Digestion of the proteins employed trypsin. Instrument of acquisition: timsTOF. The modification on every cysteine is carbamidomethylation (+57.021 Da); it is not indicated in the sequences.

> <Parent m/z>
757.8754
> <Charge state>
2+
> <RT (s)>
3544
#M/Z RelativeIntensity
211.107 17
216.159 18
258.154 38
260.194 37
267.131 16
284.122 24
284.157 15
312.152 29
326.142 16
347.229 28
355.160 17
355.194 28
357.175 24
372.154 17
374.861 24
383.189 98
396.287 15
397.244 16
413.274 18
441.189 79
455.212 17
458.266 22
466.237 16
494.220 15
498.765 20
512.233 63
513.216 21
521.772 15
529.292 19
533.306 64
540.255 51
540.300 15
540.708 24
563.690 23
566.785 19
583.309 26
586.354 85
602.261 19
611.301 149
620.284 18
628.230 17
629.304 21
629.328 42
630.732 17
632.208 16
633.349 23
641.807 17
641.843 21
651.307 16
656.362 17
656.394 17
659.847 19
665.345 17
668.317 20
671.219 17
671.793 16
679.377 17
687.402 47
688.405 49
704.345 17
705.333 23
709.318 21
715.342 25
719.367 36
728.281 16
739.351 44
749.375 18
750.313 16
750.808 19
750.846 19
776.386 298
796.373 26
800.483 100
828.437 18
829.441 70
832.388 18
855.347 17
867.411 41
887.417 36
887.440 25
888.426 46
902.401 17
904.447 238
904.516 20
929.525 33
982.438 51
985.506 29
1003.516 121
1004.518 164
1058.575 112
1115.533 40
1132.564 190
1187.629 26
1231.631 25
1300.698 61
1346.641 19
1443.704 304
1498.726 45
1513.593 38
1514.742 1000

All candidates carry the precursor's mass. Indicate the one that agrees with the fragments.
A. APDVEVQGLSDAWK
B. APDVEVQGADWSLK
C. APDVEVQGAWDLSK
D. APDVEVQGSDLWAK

Best fit: B

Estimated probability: 99%
Peak labels: 260.19 [y2] | 284.12 [b3] | 312.15 [internal PDV] | 347.23 [y3] | 355.19 [a4] | 357.18 [internal EVQ] | 383.19 [b4] | 494.22 [b5-H2O] | 512.23 [b5] | 533.31 [y4] | 566.79 [y10 2+] | 611.30 [b6] | 668.32 [internal PDVEVQ] | 719.37 [y6] | 739.35 [b7] | 749.38 [precursor-NH3 2+] | 776.39 [y7] | 796.37 [b8] | 867.41 [b9] | 887.42 [y8-NH3] | 904.45 [y8] | 982.44 [b10] | 985.51 [y9-H2O] | 1003.52 [y9] | 1115.53 [y10-NH3] | 1132.56 [y10] | 1231.63 [y11] | 1346.64 [y12] | 1443.70 [y13] | 1514.74 [precursor]
Looks chimeric with: TILEEEITPTIQK (2+, m/z 757.92): 586.35 [y5] | 687.40 [y6] | 715.34 [b6] | 800.48 [y7] | 929.53 [y8] | 1300.70 [y11]